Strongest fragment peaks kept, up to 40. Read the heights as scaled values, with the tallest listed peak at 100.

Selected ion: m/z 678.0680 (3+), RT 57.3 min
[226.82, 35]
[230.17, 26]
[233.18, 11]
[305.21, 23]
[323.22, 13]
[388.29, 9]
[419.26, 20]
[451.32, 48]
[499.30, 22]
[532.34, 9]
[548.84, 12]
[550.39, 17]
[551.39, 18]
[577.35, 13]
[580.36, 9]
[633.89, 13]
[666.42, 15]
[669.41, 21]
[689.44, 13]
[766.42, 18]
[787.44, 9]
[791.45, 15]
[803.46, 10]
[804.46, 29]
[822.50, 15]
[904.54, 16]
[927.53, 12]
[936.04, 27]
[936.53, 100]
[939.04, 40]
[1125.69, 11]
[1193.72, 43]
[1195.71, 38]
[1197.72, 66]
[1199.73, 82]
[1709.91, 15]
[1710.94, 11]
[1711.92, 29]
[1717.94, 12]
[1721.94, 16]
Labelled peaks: y1+ at 451.32; y2+ at 580.36; y4+ at 766.42; y6+ at 936.53; b3++ at 499.30; b4++ at 548.84; b5++ at 577.35; b6++ at 633.89; whole tag at 305.21
ID: [TMTpro]-MK[TMTpro]EVGLGEEK[TMTpro]
Probability: 99%
Alternatives: none found
PTMs: a TMTpro tag on the N-terminus, a TMTpro tag on K2 and a TMTpro tag on K10; Formula: C71[13C]21H157N15[15N]6O26S; Share of listed intensity explained: 27%; Bonds covered: 6 of 9; Organism: Bdellovibrio bacteriovorus; Precursor neutral mass: 2031.182 Da; Order not fixed by the main ion series: M1-E3, G7-E8

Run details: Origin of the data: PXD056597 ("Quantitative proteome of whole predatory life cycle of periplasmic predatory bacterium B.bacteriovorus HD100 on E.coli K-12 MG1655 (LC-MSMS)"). Origin (species): Bdellovibrio bacteriovorus HD100. Sample details: strain: HD100 and K-12 MG1655; material: cell pellet; genotype: wild type; medium: Ca/HEPES buffer. Proteins were proteolysed with trypsin. What were the spectra measured on? Orbitrap Fusion Lumos.